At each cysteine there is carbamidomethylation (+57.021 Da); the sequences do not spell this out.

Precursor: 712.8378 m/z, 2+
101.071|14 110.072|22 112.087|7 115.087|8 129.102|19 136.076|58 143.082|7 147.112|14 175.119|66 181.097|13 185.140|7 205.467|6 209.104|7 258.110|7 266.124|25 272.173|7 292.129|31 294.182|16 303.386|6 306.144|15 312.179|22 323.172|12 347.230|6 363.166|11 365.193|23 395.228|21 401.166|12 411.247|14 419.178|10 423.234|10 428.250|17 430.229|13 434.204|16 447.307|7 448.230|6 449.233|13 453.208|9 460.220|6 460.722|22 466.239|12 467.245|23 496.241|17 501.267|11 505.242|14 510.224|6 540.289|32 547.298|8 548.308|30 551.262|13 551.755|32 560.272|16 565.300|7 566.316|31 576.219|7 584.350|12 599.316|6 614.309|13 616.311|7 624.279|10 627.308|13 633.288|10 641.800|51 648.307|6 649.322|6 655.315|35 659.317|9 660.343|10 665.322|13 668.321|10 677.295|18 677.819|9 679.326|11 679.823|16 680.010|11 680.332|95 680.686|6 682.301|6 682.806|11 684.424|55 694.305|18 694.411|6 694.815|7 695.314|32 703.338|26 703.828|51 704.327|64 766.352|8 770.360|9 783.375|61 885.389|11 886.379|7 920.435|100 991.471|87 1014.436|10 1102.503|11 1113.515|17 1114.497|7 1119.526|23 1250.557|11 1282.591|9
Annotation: y1 +R = 175.119, y2 +H = 312.179, y3 +V = 411.247, y4 +E = 540.289, y5 +D = 655.315, y6 +Q = 783.375, y7 +H = 920.435, y7 2+ = 460.722, y8 +A = 991.471, y8 2+ = 496.241, y9 +Q = 1119.526, y9 2+ = 560.272, y10 +Y = 1282.591, y10 2+ = 641.800, b2 +AA = 143.082, b3 +Y = 306.144, b4 +Q = 434.204, b5 +A = 505.242, b7 +HQ = 770.360, b8 +D = 885.389, b9 +E = 1014.436, b11 +VH = 1250.557, y6-NH3 = 766.352, y9-NH3 = 1102.503, y9-H2O 2+ = 551.262, y9-NH3 2+ = 551.755, y10-NH3 2+ = 633.288, a2 = 115.087, p-H2O 2+ = 703.828, p-NH3 2+ = 704.327, internal-AH = 209.104, internal-HQ = 266.124, internal-YQ = 292.129, internal-AYQ = 363.166, imm Q = 101.071, imm H = 110.072, imm R-NH3 = 112.087, imm Y = 136.076
Match: AAYQAHQDEVHR (confidence 0.99)
Modifications: none | Calculated mass: 1423.6593 Da | Mass error: +1.2 ppm | Bond coverage: 10 of 11 | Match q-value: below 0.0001 | Protein: Janus kinase and microtubule-interacting protein 1 (JAKMIP1, Q96N16) | Protein positions: 185-196 | Taxon: Homo sapiens

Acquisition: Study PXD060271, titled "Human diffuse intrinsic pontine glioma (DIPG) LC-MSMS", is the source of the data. The sample was prepared from Homo sapiens. The protease here was trypsin. Precursors were fragmented using HCD; instrument: Q Exactive HF.